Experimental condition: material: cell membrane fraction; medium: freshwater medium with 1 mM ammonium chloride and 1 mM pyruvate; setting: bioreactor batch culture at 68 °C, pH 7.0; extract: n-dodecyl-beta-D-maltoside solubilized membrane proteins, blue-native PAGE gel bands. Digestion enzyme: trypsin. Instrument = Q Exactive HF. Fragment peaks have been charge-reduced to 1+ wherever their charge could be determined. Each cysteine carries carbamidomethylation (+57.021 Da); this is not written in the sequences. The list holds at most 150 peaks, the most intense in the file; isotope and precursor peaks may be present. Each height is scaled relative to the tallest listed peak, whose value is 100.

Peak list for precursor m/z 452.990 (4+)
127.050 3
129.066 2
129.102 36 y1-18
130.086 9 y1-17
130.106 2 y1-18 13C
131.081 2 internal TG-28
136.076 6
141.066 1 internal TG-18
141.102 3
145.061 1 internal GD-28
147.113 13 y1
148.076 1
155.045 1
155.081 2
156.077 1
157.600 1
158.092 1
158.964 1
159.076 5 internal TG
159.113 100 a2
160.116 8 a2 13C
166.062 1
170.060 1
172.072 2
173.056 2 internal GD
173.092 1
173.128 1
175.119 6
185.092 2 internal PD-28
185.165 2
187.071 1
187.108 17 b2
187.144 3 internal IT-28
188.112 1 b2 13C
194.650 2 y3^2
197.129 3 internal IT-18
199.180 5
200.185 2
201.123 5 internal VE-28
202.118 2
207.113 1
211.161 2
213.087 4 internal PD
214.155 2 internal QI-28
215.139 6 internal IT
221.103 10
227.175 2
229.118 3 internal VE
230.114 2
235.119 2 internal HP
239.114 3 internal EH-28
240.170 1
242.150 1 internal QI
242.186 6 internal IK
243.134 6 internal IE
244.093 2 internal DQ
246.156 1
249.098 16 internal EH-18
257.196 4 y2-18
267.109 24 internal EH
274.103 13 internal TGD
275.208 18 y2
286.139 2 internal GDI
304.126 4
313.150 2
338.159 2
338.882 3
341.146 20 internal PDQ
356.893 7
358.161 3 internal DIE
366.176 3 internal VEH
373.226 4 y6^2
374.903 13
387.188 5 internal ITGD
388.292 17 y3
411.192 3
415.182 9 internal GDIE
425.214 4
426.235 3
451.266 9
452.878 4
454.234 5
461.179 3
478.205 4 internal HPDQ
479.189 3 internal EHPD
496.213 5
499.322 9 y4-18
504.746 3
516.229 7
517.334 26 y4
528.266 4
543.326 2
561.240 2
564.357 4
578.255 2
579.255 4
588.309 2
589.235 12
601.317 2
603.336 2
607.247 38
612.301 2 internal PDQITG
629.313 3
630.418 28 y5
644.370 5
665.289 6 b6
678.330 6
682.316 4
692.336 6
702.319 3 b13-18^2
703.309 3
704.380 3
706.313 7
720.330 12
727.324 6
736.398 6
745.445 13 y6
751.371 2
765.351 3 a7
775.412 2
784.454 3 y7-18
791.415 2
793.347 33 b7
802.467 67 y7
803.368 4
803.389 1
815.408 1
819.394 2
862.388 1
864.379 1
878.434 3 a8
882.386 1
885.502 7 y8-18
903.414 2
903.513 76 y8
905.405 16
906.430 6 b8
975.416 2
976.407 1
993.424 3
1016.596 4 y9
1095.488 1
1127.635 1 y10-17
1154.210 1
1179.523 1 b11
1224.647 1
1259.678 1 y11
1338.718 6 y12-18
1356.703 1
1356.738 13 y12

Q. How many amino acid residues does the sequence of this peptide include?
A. Residue count: 16.

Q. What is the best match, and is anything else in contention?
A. SVEHPDQITGDIEIKK (near certain, 99%)